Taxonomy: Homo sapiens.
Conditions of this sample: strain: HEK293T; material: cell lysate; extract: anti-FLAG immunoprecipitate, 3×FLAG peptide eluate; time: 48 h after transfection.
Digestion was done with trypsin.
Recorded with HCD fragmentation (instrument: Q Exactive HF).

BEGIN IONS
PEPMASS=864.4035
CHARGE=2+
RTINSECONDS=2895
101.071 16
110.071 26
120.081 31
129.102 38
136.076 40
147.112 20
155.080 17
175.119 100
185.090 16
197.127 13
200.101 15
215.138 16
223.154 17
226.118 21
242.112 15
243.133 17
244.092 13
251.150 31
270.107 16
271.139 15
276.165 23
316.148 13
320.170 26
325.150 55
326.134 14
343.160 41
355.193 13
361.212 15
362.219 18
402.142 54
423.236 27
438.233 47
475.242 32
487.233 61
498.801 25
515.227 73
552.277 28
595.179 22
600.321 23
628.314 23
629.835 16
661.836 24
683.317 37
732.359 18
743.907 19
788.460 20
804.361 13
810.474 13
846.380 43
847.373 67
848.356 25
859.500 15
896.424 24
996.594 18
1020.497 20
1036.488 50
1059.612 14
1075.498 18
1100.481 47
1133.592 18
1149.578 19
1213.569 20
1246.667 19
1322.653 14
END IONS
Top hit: LC[Trioxidation]HLLGM[Oxidation]NVMEFTR
Confidence: fairly confident
Modifications: trioxidation on C2 and oxidation on M7
Chemical formula: C72H118N20O23S3
Error: +4.8 ppm
Matched intensity: 40%
Backbone bonds with an ion: 10 of 13
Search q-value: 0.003
Order not fixed by the main ion series: L1-C2, G6-M7, N8-V9
Matched peaks:
110.071 H immonium
120.081 F immonium
175.119 y1
276.165 y2
402.142 b3
423.236 y3
487.233 a4
515.227 b4
552.277 y4
600.321 a5
628.314 b5
683.317 y5
732.359 y12^2
896.424 y7
1036.488 y9-CH4SO
1100.481 y9
1149.578 y10-CH4SO
1213.569 y10